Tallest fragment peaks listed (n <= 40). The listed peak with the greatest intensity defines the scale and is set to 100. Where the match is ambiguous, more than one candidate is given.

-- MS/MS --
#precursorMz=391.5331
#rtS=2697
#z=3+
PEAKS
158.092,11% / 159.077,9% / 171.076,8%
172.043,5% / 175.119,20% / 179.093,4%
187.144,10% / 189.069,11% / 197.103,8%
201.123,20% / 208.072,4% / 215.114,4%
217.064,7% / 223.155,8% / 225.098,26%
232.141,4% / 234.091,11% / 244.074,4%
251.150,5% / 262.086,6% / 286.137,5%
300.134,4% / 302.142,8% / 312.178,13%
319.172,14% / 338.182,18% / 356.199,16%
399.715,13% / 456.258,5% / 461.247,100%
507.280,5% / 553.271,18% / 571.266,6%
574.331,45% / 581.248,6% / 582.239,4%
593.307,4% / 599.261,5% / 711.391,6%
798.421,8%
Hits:
#1 C(cam)TLSHIAASGR (0.99)
Theoretical neutral mass: 1171.5768 Da
Error: +0.6 ppm
Intensity explained: 78%
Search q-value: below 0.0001
Source protein: Glyceraldehyde-3-phosphate dehydrogenase, type I (gap-3, Q5LRD1)
Organism: Ruegeria pomeroyi
Neutral mass: 1171.577 Da
Residues whose order the peaks leave open: C1-T2
Fragment ions:
y1 175.119
y2 232.141
y3 319.172
y5 461.247
y6 574.331
y7 711.391
y7²⁺ 356.199
y8 798.421
y8²⁺ 399.715
y9²⁺ 456.258
b2 262.086
b5 599.261
b5²⁺ 300.134
y1-NH3 158.092
y2-NH3 215.114
b2-H2O 244.074
b5-H2O 581.248
a2 234.091
a5 571.266
internal-AS 159.077
internal-SH-CO 197.103
internal-LS 201.123
internal-HI-CO 223.155
internal-SH 225.098
internal-HI 251.150
internal-LSH 338.182

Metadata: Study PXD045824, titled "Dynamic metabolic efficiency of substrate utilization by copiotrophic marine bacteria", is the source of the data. Species listed for the study: Alteromonas macleodii and Ruegeria pomeroyi DSS-3. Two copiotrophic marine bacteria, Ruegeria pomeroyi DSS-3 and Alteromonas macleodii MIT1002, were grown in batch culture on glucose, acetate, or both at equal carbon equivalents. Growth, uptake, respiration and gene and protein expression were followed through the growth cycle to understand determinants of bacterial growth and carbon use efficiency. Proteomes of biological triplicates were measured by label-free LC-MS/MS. Sample details: strain: DSS-3; material: cells; medium: acetate. The protein sample was treated with trypsin for digestion. Spectra were acquired on Orbitrap Fusion.